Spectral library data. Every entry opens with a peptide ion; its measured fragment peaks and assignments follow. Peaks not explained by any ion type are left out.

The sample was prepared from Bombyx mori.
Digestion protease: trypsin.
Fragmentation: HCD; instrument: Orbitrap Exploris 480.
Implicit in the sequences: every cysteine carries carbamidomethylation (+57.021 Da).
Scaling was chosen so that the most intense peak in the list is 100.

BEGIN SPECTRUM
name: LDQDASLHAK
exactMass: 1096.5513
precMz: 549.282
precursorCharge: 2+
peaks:
129.102   98 y1-H2O
130.087   39 y1-NH3
147.113   75 y1
201.124   70 a2
218.150   61 y2
229.118   48 b2
274.105   16 internal DAS
322.187   42 internal LHA
338.182   21 y3-NH3
355.209   77 y3
359.122   18 internal DQD
426.224   33 y8-H2O^2+
426.718   52 y8-NH3^2+
468.294   21 y4
555.326   42 y5
626.363   72 y6
741.390   100 y7
852.423   54 y8-NH3
869.447   40 y8
966.457   16 y9-H2O
984.474   74 y9
END SPECTRUM
Match confidence: confident, 99%

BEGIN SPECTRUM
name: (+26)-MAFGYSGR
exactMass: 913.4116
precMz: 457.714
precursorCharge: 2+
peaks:
104.053   4 immonium M
112.087   4 immonium R-NH3
120.081   23 immonium F
130.069   100 a1
136.076   17 immonium Y
158.064   19 b1
158.092   8 y1-NH3
175.119   12 y1
193.098   2 internal GY-CO
201.106   46 a2
215.114   3 y2-NH3
221.092   2 internal GY
229.101   37 b2
232.140   2 y2
302.146   10 y3-NH3
308.125   2 internal GYS
319.173   7 y3
368.163   2 internal FGY
465.211   2 y4-NH3
482.236   9 y4
522.233   3 y5-NH3
539.258   54 y5
668.314   2 y6-H2O
669.303   4 y6-NH3
686.327   71 y6
757.364   17 y7
END SPECTRUM
Match confidence: probable, 90%

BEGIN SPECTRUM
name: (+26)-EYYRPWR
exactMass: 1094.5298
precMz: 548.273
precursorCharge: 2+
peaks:
128.071   12 a1
136.076   62 immonium Y
158.093   9 y1-NH3
159.092   9 immonium W
175.119   59 y1
284.137   6 internal PW
291.134   100 a2
319.130   33 b2
440.242   8 y3-H2O
441.224   14 y3-NH3
458.251   60 y3
470.743   37 y6^2+
539.270   8 precursor-H2O^2+
539.763   9 precursor-NH3^2+
597.327   27 y4-NH3
638.294   13 b4
760.391   69 y5-NH3
893.430   17 a6
921.421   7 b6
923.448   6 y6-NH3
END SPECTRUM
Match confidence: probable, 90%